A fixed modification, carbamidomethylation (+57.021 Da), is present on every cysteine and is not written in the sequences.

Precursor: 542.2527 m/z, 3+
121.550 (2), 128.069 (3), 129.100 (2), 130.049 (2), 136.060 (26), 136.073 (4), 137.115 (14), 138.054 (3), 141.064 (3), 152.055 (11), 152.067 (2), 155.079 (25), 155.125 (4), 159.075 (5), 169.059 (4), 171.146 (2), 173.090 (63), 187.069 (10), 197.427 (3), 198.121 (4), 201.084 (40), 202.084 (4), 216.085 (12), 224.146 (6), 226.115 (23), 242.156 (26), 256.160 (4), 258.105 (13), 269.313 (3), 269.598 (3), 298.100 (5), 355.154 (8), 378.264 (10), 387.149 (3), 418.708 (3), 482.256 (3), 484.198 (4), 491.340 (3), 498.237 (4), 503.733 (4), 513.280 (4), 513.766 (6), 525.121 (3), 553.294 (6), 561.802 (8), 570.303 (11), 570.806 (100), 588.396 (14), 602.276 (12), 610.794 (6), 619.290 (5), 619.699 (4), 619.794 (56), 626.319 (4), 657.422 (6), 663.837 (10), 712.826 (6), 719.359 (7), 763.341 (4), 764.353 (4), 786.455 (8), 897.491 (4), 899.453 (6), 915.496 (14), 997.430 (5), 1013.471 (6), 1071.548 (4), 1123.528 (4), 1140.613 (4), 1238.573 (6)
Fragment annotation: 155.13: y1 | 242.16: y2 | 378.26: y3 | 491.34: y4 | 588.40: y5 | 1013.47: y8 | 1238.57: y10 | 619.79: y10++ | 712.83: y12++ | 201.08: b2 | 258.11: b3 | 387.15: b4 | 484.20: b5 | 137.12: y1-H2O | 224.15: y2-H2O | 657.42: y6-H3PO4 | 786.46: y7-H3PO4 | 915.50: y8-H3PO4 | 498.24: y8-H2O++ | 1123.53: y9-H2O | 1140.61: y10-H3PO4 | 570.81: y10-H3PO4++ | 610.79: y10-H2O++ | 663.84: y12-H3PO4++ | 173.09: a2 | 159.08: internal EG-CO | 169.06: internal EG-H2O | 187.07: internal EG | 198.12: internal PQ-CO | 226.12: internal PQ | 355.15: internal EPQ | 202.08: b2 iso1
Peptide matches: {"AEGEPQEES(+79.97)PLK(+8.01)SK(+8.01)": "99%"}
Mods: phosphorylation on S9, a heavy SILAC label on K12 and a heavy SILAC label on K14 | Elemental formula: C52[13C]12H106N13[15N]4O29P | Calculated mass: 1623.7364 Da | Error: -0.1 ppm | Matched intensity: 69% | Protein match: Bcl-2-associated transcription factor 1 (BCLAF1, Q9NYF8) | Location: 169-182 | Precursor neutral mass: 1623.736 Da | Order taken from the database: A1-E2, E7-S9

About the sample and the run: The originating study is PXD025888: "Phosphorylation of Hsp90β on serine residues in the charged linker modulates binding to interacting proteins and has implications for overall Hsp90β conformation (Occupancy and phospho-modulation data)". Material from Homo sapiens was analysed. Analysis was carried out on Orbitrap Fusion.